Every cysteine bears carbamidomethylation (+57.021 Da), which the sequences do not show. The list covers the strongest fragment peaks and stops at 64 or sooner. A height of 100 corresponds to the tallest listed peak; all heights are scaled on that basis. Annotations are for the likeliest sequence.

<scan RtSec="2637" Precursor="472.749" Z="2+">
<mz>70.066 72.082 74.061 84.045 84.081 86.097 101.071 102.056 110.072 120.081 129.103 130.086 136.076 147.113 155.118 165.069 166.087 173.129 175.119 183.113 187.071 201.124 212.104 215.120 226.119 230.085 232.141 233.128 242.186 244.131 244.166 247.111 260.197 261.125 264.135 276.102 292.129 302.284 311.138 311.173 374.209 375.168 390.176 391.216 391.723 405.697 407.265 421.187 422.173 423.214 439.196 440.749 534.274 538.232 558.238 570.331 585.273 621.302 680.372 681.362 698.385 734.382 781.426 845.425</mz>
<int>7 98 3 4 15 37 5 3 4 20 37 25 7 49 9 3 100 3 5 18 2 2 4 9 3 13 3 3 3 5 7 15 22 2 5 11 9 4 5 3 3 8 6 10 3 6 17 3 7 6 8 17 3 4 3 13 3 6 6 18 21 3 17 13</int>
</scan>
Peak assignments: y1 = 147.113, y2 = 260.197, y3 = 407.265, y4 = 570.331, y5 = 698.385, y6 = 845.425, y6^2 = 423.214, b2 = 247.111, b3 = 375.168, b4 = 538.232, y1-H2O = 129.103, y1-NH3 = 130.086, y2-H2O = 242.186, y5-NH3 = 681.362, y6-CH4SO = 781.426, y6-CH4SO^2 = 391.216, b2-CH4SO = 183.113, b3-CH4SO = 311.173, b5-CH4SO = 621.302, b6-CH4SO = 734.382, p-CH4SO^2 = 440.749, internal QY-CO = 264.135, internal M(+15.99)Q = 276.102, internal QY = 292.129, internal YF = 311.138, internal QYF = 439.196, immonium V = 72.082, immonium Q-NH3 = 84.045, immonium K-NH3 = 84.081, immonium L/I = 86.097, immonium Q = 101.071, immonium F = 120.081, immonium Y = 136.076
Proposed peptide: VM(+15.99)QYFLK (confidence 0.80); alternatively VM(+15.99)QYFIK (confidence 0.15)
These differ only by I and L, which have the same mass.
Neutral mass: 943.483 Da

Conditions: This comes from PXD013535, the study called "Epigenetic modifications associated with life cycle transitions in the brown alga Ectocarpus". The origin of the sample is Ectocarpus siliculosus. Sample conditions: strain: Ec32; material: histones from isolated nuclei; extract: acid-extracted histones, SDS-PAGE gel band, protease digest. Enzymatic digestion was performed using trypsin. Precursors were fragmented using HCD; instrument: Q Exactive HF-X.